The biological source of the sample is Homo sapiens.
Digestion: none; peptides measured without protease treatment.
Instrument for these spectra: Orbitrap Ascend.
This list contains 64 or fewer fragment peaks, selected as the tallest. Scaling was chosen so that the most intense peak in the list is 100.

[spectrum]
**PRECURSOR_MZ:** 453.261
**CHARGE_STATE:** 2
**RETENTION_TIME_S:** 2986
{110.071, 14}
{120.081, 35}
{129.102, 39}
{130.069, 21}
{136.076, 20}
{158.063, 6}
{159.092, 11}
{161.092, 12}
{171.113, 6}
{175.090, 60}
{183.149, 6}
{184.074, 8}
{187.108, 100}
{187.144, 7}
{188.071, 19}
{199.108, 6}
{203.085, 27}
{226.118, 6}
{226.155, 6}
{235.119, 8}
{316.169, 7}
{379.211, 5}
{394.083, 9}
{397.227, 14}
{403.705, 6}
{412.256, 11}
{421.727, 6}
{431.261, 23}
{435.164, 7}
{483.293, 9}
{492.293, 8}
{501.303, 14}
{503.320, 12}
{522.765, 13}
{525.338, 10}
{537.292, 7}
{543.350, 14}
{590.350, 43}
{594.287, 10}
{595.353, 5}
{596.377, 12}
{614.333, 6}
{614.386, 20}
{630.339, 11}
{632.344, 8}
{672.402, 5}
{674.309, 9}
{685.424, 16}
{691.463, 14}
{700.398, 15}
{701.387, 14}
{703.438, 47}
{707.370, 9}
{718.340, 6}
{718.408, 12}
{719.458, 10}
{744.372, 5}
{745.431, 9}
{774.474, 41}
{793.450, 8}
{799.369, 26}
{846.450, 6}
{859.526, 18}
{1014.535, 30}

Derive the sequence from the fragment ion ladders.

In neutral form, the 2+ precursor at m/z 453.261 has a mass of 904.507 Da.

Stepping through the y ions from the C-terminus, beginning from water plus a proton (19.018):
y2 161.092: +142.074 = possibly A + A
y? 503.320: +342.228 = a stretch that the mass alone does not identify
y? 590.350: +87.030 = S
y? 703.438: +113.088 = L/I
y? 774.474: +71.036 = A
Going from the last y ion to the whole peptide (MH+): 131.04 = M

b series, N-terminal end first, starting from the mass of a proton (1.007):
b2 203.085: +202.078 = a gap that may be A + M, or C + V, or D + S, or T + T (this step gives no order)
b3 316.169: +113.084 = L/I
b? 632.344: +316.175 = a stretch that the mass alone does not identify
b? 745.431: +113.087 = L/I
From the last b ion to the whole peptide (MH+ - H2O): 142.07 = possibly A + A

Across the two ladders, b 632.344 to the complement of y 503.320: 229.14 = a gap that may be K + T (this step gives no order)

That gives MALS[gap 229.14]L[gap 142.074]; these steps do not settle the rest. L stands for leucine or isoleucine, which have the same mass.

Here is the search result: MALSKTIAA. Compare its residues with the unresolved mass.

Gap 229.14 -> KT (229.143)
Gap 142.074 -> AA (142.074)
Calculated mass 904.505 Da; observed 904.507 Da.

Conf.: firm, 99%
Peak identities:
161.09	y(2) +AA
503.32	y(5) +KTI
590.35	y(6) +S
703.44	y(7) +L
774.47	y(8) +A
203.09	b(2) +MA
316.17	b(3) +L
632.34	b(6) +SKT
745.43	b(7) +I
685.42	y(7)-H2O
614.33	b(6)-H2O
175.09	a(2)